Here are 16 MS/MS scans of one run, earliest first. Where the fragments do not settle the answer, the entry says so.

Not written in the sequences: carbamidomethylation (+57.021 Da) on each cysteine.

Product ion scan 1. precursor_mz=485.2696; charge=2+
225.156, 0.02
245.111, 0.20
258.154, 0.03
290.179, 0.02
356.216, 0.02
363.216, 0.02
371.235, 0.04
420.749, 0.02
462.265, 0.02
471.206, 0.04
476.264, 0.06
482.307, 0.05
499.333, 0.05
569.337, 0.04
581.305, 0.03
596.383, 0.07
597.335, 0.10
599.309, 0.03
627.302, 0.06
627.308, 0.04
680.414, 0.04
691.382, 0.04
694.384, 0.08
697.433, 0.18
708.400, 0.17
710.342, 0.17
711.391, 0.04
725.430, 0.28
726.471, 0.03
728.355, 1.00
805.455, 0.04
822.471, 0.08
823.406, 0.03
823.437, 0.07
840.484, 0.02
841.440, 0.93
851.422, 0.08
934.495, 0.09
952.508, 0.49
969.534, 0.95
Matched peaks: 245.111 y2 +PE | 471.206 y4 +PE | 627.308 y5 +R | 728.355 y6 +T | 841.440 y7 +L | 499.333 b4 | 596.383 b5 +P | 725.430 b6 +E | 363.216 b6++ | 822.471 b7 +P | 710.342 y6-H2O | 823.437 y7-H2O | 225.156 b2-NH3 | 482.307 b4-NH3 | 290.179 b5-NH3++ | 708.400 b6-NH3 | 805.455 b7-NH3 | 697.433 a6 | 476.264 p-H2O++ | 969.534 p | 258.154 internal-TR
Matches:
1. KLTRPEPE [99%]
Precursor error: -4.6 ppm; Cleavages seen: 7 of 7; Source protein: TonB-dependent receptor (CCNA_00210, A0A0H3C4Q2); Position in protein: 588-595

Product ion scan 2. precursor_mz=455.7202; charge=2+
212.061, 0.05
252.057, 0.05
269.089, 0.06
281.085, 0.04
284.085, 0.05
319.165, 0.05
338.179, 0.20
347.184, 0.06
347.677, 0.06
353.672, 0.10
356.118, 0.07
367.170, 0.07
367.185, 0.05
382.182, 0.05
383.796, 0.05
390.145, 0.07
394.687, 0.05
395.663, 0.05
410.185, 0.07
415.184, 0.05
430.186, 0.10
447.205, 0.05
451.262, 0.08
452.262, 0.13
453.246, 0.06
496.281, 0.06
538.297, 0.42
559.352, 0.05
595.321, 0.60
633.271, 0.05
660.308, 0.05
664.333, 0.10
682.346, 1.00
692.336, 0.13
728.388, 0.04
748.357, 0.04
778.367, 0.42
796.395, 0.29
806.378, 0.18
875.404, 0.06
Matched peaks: 338.179 y2 +YR | 451.262 y3 +L | 538.297 y4 +S | 595.321 y5 +G | 682.346 y6 +S | 796.395 y7 +N | 664.333 y6-H2O | 778.367 y7-H2O | 212.061 b2-NH3 | 356.118 b4-NH3 | 447.205 p-NH3++
Matches:
1. NNSGSLYR [99%]
Precursor error: -5.0 ppm; Cleavages seen: 6 of 7; Source protein: D-xylonolactone lactonase (xylC, Q9A9Z1); Position in protein: 121-128

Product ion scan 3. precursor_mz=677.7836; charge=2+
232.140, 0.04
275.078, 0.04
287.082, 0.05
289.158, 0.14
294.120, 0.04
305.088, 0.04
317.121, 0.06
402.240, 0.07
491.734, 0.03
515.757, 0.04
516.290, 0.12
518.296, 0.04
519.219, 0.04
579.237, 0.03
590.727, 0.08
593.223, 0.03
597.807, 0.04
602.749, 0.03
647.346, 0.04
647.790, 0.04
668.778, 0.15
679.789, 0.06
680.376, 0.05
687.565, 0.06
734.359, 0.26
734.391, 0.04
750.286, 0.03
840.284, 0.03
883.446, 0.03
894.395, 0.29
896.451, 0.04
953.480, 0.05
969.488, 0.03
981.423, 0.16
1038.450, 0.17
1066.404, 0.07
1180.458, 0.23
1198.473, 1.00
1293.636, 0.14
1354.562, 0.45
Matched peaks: 232.140 y2 +GR | 289.158 y3 +G | 402.240 y4 +I | 516.290 y5 +N | 734.359 y7 +SM | 894.395 y8 +C | 981.423 y9 +S | 1038.450 y10 +G | 1198.473 y11 +C | 1066.404 b10 | 1180.458 b12 +GG | 590.727 y11-H2O++ | 668.778 p-H2O++ | 1354.562 p | 287.082 internal-CGS-H2O | 305.088 internal-CGS
Matches:
1. GVCGSCSMNIGGR [99%]
Precursor error: -4.5 ppm; Cleavages seen: 10 of 12; Source protein: Succinate dehydrogenase iron-sulfur subunit (CCNA_03641, A0A0H3CC40); Position in protein: 83-95

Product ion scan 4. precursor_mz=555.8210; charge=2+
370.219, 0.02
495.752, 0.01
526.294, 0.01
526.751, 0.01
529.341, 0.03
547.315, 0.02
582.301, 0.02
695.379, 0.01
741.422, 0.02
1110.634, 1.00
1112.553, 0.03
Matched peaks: 529.341 y4 | 741.422 y6 +PD | 370.219 b3 +VNR | 582.301 b5 +PD | 695.379 b6 +L | 547.315 p-NH3++ | 1110.634 p
Matches:
1. VNRPDLLQR [85%]
Precursor error: -2.8 ppm; Cleavages seen: 3 of 8; Source protein: NAD(P)H quinone oxidoreductase, PIG3 family (CCNA_03402, A0A0H3CBI0); Position in protein: 44-52

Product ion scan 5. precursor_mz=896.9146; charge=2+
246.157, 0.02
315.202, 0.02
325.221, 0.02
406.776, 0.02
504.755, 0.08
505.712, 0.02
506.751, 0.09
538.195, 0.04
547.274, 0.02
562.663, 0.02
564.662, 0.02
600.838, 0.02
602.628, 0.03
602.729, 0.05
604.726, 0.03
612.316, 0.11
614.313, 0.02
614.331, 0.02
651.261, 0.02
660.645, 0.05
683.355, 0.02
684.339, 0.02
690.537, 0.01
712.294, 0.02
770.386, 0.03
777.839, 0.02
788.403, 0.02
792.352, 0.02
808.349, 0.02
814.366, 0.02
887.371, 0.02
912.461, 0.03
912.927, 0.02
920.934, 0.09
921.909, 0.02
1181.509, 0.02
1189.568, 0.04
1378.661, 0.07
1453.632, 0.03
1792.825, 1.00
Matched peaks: 246.157 y2 +AR | 547.274 y5 +VSD | 808.349 y7 +CT | 1181.509 y12 | 612.316 b6 | 683.355 b7 +A | 770.386 b8 +S | 712.294 y14-NH3++ | 1792.825 p
Matches:
1. APAIMQASGASCTVSDAR [55%]
2. APALMQASGASCTVSDAR [20%]

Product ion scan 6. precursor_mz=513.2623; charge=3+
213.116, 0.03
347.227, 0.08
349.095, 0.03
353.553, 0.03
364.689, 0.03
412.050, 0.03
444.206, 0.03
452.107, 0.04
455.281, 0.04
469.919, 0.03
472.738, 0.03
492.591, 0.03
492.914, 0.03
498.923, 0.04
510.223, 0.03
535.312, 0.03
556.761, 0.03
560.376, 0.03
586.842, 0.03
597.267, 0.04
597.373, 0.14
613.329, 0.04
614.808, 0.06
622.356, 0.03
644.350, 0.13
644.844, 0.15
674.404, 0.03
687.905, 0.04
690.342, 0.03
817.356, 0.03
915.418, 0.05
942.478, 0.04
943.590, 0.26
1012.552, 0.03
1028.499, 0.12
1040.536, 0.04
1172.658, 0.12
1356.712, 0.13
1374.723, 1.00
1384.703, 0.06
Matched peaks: 347.227 y3 +VTK | 674.404 y6 +DVI | 943.590 y8 +LR | 1172.658 y10 +ND | 586.842 y10++ | 644.350 y11++ +D | 1374.723 y12 +S | 1356.712 y12-H2O
Matches:
1. YSDNDLRDVIVTK [99%]
Precursor error: -8.6 ppm; Cleavages seen: 6 of 12; Source protein: Outer membrane protein assembly factor BamA (bamA, A0A0H3C9L0); Position in protein: 203-215

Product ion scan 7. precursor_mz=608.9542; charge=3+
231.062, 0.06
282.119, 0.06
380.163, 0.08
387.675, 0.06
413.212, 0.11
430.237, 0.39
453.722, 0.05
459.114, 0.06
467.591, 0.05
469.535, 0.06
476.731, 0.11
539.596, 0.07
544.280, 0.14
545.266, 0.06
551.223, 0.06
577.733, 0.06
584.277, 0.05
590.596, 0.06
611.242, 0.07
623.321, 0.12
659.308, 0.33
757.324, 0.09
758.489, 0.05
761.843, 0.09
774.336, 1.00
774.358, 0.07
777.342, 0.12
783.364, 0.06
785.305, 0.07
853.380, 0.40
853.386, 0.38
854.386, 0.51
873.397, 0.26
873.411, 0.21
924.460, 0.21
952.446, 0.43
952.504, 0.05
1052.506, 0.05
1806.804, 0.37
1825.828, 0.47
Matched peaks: 430.237 y4 | 544.280 y5 +N | 659.308 y6 +D | 774.336 y7 +D | 387.675 y7++ | 873.411 y8 +V | 623.321 b5 | 853.386 b7 +DD | 952.446 b8 +V | 476.731 b8++ | 413.212 y4-NH3 | 757.324 y7-NH3 | 761.843 y14-NH3++ | 854.386 y15-H2O++ | 924.460 a8 | 231.062 internal-DD
Matches:
1. VWSHLDDVVDDNPASR [90%]
Precursor error: -1.7 ppm; Cleavages seen: 7 of 15; Source protein: TonB-dependent receptor (CCNA_02910, A0A0H3CBS1); Position in protein: 893-908

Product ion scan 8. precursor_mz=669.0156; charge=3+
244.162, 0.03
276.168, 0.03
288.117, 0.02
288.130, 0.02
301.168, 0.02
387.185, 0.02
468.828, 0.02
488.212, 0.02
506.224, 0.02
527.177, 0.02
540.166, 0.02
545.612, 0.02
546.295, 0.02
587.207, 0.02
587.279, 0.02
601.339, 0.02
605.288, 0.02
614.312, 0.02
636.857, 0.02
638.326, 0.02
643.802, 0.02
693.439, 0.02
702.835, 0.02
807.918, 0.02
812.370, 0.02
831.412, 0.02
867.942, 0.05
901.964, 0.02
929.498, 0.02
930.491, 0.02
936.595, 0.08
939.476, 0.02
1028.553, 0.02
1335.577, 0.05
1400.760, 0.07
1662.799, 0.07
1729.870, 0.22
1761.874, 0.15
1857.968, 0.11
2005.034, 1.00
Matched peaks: 244.162 y2 +PK | 936.595 y8 | 1400.760 y12 | 807.918 y14++ +DV | 1729.870 y15 +D | 1857.968 y16 +K | 929.498 y16++ | 276.168 b2 +FK | 506.224 b4 +DD | 605.288 b5 +V | 1662.799 b14 | 1761.874 b15 +V | 488.212 b4-H2O | 587.279 b5-H2O | 2005.034 p
Matches:
1. FKDDVQ[+0.9840]YGDNRLPIVPK [65%]
2. FKDDVQYGDN[+0.9840]RLPIVPK [5%]

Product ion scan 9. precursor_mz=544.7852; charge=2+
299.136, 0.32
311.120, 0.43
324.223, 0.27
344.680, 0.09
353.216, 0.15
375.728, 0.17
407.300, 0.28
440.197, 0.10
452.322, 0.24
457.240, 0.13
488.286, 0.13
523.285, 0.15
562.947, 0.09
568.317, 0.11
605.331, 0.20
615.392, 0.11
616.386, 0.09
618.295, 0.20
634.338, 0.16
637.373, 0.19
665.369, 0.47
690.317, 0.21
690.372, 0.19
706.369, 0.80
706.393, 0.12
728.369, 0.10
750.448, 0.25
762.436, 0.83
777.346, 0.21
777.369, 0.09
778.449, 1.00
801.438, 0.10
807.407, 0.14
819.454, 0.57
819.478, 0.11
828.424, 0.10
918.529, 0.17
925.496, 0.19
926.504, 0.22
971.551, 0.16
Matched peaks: 311.120 y2 +YE | 634.338 y5 +PLI | 762.436 y6 +K | 925.496 y7 +Y | 665.369 b5 | 778.449 b6 +I | 299.136 a2 | 750.448 a6 | 452.322 internal-KPLI | 926.504 y7 isotope
Matches:
1. YYKPLIYE [99%]
Precursor error: -2.9 ppm; Cleavages seen: 5 of 7; Source protein: Endodeoxyribonuclease RusA (rusA, A0A0H3C8F8); Position in protein: 51-58

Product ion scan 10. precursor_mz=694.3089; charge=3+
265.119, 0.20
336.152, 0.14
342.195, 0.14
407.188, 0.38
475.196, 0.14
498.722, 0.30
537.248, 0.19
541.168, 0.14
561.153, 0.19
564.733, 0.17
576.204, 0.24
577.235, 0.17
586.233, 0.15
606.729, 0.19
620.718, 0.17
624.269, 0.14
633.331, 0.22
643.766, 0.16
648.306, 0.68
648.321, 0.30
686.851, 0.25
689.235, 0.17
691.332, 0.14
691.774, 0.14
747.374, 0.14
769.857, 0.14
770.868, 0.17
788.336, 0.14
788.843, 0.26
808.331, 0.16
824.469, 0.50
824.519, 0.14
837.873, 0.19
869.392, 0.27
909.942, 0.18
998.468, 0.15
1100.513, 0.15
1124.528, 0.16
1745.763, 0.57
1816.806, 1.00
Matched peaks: nothing assigned
Matches: no reliable match

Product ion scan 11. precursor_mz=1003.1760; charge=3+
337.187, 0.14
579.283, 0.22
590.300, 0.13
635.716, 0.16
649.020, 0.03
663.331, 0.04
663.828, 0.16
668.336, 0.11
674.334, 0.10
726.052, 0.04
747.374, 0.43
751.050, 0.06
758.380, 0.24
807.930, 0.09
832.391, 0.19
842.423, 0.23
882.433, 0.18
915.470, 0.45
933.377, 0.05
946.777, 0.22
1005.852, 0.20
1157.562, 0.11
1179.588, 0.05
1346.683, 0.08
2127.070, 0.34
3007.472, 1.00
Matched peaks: 1157.562 y11 | 579.283 y11++ | 663.331 y13++ +PA | 747.374 y15++ +PA | 915.470 y19++ | 2127.070 y22 +PAE | 668.336 b6 | 1346.683 b14 | 337.187 internal-PAPA
Matches:
1. VRPEDAAAAPAEPAPAPAPAPPSDDSLADLK [60%]

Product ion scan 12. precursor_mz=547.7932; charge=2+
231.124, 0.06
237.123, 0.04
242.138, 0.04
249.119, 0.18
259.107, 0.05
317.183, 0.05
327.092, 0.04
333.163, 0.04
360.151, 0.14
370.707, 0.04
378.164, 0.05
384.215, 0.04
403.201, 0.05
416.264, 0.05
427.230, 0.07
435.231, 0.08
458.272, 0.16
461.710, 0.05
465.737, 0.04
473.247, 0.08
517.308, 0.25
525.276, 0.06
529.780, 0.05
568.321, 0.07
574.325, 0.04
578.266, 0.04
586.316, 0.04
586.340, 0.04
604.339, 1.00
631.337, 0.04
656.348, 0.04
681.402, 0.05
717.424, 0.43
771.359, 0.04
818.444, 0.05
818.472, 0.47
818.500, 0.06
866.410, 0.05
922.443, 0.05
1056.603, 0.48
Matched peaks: 416.264 y3 +LQR | 517.308 y4 +T | 604.339 y5 +S | 717.424 y6 +L | 818.472 y7 +T | 378.164 b3 +EFT | 259.107 b2-H2O | 360.151 b3-H2O
Matches:
1. EFTLSTLQR [99%]
Precursor error: -4.5 ppm; Cleavages seen: 5 of 8; Source protein: NrtR DNA-binding winged helix domain-containing protein (CCNA_01517, A0A0H3C851); Position in protein: 269-277

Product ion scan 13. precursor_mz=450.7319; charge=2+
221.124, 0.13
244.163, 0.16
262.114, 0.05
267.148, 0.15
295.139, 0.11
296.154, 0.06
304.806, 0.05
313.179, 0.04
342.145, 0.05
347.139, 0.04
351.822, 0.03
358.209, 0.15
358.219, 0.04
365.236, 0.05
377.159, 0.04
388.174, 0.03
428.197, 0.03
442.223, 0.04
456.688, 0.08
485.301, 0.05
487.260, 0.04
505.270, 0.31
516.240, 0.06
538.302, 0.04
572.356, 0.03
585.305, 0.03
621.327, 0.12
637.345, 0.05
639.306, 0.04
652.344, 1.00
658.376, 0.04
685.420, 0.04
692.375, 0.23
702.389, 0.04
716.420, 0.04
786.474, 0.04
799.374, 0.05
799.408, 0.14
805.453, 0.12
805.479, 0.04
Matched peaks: 244.163 y2 +PK | 358.209 y3 +N | 505.270 y4 +F | 652.344 y5 +F | 799.408 y6 +F | 487.260 y4-H2O | 221.124 a2 | 442.223 p-NH3++
Matches:
1. TFFFNPK [99%]
Precursor error: -5.4 ppm; Cleavages seen: 5 of 6; Source protein: Phenylalanine--tRNA ligase alpha subunit (pheS, B8H307); Position in protein: 157-163

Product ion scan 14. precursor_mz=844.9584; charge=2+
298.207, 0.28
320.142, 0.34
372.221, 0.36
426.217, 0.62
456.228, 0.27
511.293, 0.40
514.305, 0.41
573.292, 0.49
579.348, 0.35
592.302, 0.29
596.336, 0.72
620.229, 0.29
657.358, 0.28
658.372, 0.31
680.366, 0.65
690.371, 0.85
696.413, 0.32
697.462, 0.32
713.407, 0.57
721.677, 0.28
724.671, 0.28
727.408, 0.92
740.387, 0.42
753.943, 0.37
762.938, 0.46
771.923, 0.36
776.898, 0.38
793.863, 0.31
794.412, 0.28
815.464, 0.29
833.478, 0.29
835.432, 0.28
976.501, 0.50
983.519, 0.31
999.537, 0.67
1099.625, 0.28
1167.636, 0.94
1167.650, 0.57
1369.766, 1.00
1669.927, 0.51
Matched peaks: 320.142 y3 +TAE | 690.371 y7 | 976.501 y10 +TGQ | 298.207 b3 +IAL | 713.407 b8 | 999.537 b11 +TGQ | 1369.766 b15 | 573.292 y6-H2O | 596.336 b7-H2O | 1167.636 b13-H2O
Matches:
1. IALAGSTVTGQVSLATAE [60%]

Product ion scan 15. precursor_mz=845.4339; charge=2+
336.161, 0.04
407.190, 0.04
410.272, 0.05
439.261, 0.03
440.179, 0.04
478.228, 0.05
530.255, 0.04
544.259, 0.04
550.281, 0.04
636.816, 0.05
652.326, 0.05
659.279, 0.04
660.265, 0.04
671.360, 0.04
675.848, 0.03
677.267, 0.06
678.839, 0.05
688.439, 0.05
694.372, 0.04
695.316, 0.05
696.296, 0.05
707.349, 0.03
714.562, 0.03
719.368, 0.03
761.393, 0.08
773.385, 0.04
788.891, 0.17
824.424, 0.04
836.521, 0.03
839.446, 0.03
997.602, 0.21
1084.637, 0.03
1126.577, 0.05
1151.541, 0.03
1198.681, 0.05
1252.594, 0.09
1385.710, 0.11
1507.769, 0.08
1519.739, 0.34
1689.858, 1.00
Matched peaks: 773.385 y7 | 1151.541 y10 +NTY | 1252.594 y11 +T | 1519.739 y14 +PGI | 788.891 y15++ +G | 636.816 b12++ | 1385.710 b13 +L
Matches:
1. LGPGITNTYAHFLSAQ [90%]
Precursor error: +0.6 ppm; Cleavages seen: 7 of 15; Source protein: GDP-L-fucose synthase (fcl, A0A0H3C5H3); Position in protein: 307-322

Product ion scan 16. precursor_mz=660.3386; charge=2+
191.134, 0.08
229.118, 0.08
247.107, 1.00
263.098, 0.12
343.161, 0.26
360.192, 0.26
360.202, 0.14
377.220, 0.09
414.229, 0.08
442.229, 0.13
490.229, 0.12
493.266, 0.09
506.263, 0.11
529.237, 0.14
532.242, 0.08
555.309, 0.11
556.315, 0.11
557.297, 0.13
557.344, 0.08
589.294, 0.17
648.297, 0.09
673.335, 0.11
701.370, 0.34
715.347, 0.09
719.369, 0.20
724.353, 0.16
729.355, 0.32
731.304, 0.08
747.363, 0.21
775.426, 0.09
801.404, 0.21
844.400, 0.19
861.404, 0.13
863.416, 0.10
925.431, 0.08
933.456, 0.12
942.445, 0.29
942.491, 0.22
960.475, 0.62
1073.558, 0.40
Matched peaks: 247.107 y2 +PM | 360.192 y3 +L | 801.404 y7 | 747.363 b8 | 861.404 b9 +N | 960.475 b10 +V | 1073.558 b11 +L | 729.355 b8-H2O | 719.369 a8 | 229.118 internal-DL | 343.161 internal-DLN | 442.229 internal-DLNV | 490.229 internal-FDLN
Matches:
1. GGVSAFDLNVLPM [80%]

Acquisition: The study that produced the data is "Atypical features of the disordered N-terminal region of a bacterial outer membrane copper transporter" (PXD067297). Sample organism: Caulobacter vibrioides NA1000. Sample conditions: strain: NA1000; medium: PYE. Cleavage enzyme: trypsin. Run on timsTOF Pro.